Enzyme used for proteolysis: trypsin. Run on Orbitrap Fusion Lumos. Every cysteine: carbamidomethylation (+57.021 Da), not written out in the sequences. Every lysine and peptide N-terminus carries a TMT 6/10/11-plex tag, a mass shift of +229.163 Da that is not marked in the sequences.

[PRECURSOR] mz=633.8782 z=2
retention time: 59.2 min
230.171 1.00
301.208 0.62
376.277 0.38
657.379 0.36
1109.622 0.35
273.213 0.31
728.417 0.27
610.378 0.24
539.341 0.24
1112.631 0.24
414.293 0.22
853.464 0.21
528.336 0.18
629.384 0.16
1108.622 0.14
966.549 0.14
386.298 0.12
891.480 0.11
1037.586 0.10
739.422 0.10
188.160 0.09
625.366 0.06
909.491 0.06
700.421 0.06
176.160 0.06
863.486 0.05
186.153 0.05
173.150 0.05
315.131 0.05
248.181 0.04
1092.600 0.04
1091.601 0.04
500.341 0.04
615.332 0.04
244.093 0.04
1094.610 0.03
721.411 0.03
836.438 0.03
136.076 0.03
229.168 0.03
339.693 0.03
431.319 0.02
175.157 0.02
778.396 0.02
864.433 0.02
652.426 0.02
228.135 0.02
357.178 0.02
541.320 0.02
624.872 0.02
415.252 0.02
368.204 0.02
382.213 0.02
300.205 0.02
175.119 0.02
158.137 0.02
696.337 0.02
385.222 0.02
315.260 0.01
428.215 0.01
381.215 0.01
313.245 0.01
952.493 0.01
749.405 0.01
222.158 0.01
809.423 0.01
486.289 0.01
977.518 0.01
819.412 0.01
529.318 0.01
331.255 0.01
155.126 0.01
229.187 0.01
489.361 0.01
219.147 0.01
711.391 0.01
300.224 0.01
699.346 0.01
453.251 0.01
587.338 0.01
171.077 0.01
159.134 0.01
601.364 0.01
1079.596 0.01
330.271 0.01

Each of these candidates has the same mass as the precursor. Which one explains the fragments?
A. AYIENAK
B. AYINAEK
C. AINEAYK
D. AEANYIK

Answer: C
Series b and y, matched ions: 4 for A, 4 for B, 12 for C and 8 for D.

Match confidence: 99%
Marked peaks: 376.277 (y1); 539.341 (y2); 610.378 (y3); 739.422 (y4); 853.464 (y5); 966.549 (y6); 301.208 (b1); 414.293 (b2); 528.336 (b3); 657.379 (b4); 728.417 (b5); 891.480 (b6); 721.411 (y4-18); 836.438 (y5-17); 711.391 (b5-17); 273.213 (a1); 386.298 (a2); 500.341 (a3); 629.384 (a4); 700.421 (a5); 863.486 (a6); 624.872 (parent-18^2+); 625.366 (parent-17^2+); 228.135 (int. IN); 244.093 (int. NE); 315.131 (int. NEA); 357.178 (int. INE); 428.215 (int. INEA); 136.076 (immonium Y); 230.171 (tag ion)